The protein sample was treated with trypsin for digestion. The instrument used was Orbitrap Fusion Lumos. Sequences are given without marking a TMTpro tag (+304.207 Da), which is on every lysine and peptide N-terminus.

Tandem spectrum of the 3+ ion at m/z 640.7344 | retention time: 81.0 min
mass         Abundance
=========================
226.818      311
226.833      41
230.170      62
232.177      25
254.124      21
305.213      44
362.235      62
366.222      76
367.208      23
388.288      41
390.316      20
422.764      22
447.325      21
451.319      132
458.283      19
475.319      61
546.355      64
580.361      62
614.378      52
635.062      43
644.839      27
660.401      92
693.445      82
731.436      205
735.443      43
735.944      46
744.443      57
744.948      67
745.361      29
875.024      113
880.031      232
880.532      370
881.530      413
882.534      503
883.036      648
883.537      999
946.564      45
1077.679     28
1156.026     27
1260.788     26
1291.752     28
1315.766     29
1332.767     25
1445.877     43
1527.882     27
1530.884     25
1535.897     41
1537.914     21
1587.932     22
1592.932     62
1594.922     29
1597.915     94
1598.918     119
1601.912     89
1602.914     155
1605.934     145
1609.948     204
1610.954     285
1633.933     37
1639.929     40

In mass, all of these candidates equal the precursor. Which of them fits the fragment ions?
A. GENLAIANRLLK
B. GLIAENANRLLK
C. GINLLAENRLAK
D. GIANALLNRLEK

GIANALLNRLEK, listed as D. The b and y ion matches total 3 for A, 6 for B, 5 for C and 12 for D.

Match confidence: confident
Matched peaks: y1 = 451.32, y2 = 580.36, y3 = 693.45, y8 = 1260.79, y10 = 1445.88, b1 = 362.24, b2 = 475.32, b3 = 546.36, b4 = 660.40, b5 = 731.44, b9(2+) = 614.38, b11(2+) = 735.44, y5-NH3 = 946.56, a2 = 447.33, precursor-NH3(3+) = 635.06, tag ion = 305.21, b11(2+) iso1 = 735.94